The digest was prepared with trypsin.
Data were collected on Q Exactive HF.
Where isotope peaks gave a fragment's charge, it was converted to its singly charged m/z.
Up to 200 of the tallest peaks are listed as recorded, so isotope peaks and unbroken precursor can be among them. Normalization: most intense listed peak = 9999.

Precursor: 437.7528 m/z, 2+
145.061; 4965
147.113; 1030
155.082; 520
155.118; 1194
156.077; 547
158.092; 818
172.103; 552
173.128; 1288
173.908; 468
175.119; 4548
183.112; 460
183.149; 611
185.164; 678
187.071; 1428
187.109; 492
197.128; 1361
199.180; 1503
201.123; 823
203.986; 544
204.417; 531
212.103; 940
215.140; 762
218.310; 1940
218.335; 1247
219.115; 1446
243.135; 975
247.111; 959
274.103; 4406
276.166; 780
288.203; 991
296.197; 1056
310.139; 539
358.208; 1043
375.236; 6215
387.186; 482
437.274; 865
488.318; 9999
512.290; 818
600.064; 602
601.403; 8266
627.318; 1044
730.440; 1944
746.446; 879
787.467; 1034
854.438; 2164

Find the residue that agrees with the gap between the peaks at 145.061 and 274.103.
With a residue mass of 129.043, glutamate (E) matches the gap of 129.042.

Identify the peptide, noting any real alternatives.
SGELISLR
Reliability: 99%

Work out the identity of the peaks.
145.06 = b2; 158.09 = y1-NH3; 173.13 = int(IS-CO); 175.12 = y1; 183.11 = int(IS-H2O); 187.07 = int(GE); 201.12 = int(IS); 215.14 = int(EL-CO); 243.14 = int(EL); 274.10 = b3; 288.20 = y2; 358.21 = y3-NH3; 375.24 = y3; 387.19 = b4; 488.32 = y4; 601.40 = y5; 730.44 = y6; 787.47 = y7

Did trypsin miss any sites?
It has none.

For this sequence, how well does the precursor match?
The calculated m/z equals 437.7533; accordingly, the error equals -1.1 ppm.

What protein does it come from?
Sperm-associated antigen 5 (SPAG5, Q96R06), residues 1062 to 1069.

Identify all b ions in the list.
b2, b3 and b4.